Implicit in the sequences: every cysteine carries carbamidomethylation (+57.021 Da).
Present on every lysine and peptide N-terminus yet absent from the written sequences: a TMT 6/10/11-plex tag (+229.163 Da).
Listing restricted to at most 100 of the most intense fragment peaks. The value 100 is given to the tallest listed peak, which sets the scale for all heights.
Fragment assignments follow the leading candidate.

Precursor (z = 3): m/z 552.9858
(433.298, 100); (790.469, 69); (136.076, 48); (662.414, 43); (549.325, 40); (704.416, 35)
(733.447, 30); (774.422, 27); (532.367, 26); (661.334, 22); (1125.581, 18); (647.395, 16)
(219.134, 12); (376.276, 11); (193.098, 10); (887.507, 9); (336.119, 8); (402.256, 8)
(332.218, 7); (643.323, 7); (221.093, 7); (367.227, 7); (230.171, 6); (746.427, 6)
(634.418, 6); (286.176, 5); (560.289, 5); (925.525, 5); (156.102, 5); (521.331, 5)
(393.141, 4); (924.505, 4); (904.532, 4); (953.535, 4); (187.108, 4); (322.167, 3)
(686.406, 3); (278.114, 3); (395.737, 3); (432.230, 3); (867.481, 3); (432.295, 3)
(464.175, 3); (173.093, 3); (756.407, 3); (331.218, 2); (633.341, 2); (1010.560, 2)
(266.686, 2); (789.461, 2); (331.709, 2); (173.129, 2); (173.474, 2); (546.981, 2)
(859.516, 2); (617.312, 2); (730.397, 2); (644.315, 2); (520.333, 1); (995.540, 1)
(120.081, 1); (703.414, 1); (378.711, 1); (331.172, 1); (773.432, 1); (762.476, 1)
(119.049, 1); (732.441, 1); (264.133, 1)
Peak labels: y1 +K = 376.28 | y2 +G = 433.30 | y3 +V = 532.37 | y3^2 = 266.69 | y4 +D = 647.40 | y5 +G = 704.42 | y6 +Y = 867.48 | y7 +G = 924.51 | y8 +A = 995.54 | b1 +T = 331.22 | b2 +A = 402.26 | b3 +F = 549.33 | b4 +I = 662.41 | b5 +A = 733.45 | b6 +G = 790.47 | b7 +Y = 953.54 | b8 +G = 1010.56 | b9 +D = 1125.58 | y5-H2O = 686.41 | a3 = 521.33 | a4 = 634.42 | a6 = 762.48 | parent-H2O^3 = 546.98 | internal-GY-CO = 193.10 | internal-GY = 221.09 | internal-GYG = 278.11 | internal-YGD = 336.12 | internal-GYGD = 393.14 | imm(F) = 120.08 | imm(Y) = 136.08 | cleaved tag = 230.17
Possible identities:
1. TAFIAGYGDVGK - 0.99
Modified residues: only the fixed ones
Elemental formula: C71[13C]8H123N15[15N]2O21
Monoisotopic mass: 1655.9289 Da
Explained intensity: 75%
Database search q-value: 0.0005
Protein match: Adenosylhomocysteinase (CHLRE_03g204250v5, A8IXE0)
Position in protein: 263-274
Organism: Chlamydomonas reinhardtii
Observed mass: 1655.936 Da
Stretches of unproven order: none

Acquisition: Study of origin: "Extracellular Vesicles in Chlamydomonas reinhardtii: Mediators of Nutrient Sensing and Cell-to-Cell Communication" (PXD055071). Species sampled: Chlamydomonas reinhardtii. Recorded for this sample: material: extracellular vesicles from culture medium. The protein sample was treated with trypsin for digestion. Recorded with HCD fragmentation (instrument: Orbitrap Fusion).